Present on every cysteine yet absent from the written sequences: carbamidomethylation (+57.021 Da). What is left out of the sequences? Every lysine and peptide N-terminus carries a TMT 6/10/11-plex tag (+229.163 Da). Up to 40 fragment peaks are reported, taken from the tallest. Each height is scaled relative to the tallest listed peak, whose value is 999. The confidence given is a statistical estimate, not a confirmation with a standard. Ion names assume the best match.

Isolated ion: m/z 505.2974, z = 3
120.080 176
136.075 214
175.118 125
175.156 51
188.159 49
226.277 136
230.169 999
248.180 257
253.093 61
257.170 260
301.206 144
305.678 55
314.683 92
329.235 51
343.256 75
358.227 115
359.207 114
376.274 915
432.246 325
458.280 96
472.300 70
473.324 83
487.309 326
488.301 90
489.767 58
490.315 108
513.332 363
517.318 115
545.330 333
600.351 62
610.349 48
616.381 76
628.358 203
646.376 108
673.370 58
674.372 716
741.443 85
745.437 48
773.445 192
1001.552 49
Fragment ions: 376.27 (y1 +K); 513.33 (y2 +H); 257.17 (y2(2+)); 628.36 (y3 +N[Deamidated]); 314.68 (y3(2+)); 741.44 (y4 +I); 301.21 (b1 +A); 432.25 (b2 +M); 545.33 (b3 +I); 674.37 (b4 +E); 773.45 (b5 +V); 1001.55 (b7 +IN[Deamidated]); 610.35 (y3-H2O); 646.38 (a4); 253.09 (int(N[Deamidated]H)); 230.17 (tag ion)
Sequence: AMIEVIN[Deamidated]HK (confident)
Elemental formula: C62[13C]8H118N14[15N]2O18S
Calculated monoisotopic mass: 1512.8740 Da
Precursor error: -2.4 ppm
Bonds covered: 8 of 8
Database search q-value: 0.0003
Taxon: Homo sapiens
Neutral mass: 1512.870 Da

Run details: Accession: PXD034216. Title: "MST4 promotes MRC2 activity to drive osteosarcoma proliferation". Taxon: Homo sapiens. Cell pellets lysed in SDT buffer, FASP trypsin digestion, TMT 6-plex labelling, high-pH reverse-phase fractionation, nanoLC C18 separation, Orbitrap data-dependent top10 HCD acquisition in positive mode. Experimental condition: strain: SaOS-2; material: osteosarcoma cells; tmt mix: MST4 overexpression and empty vector control, three replicates each. Digestion enzyme: trypsin. MS instrument: Orbitrap Fusion | fragmentation: HCD.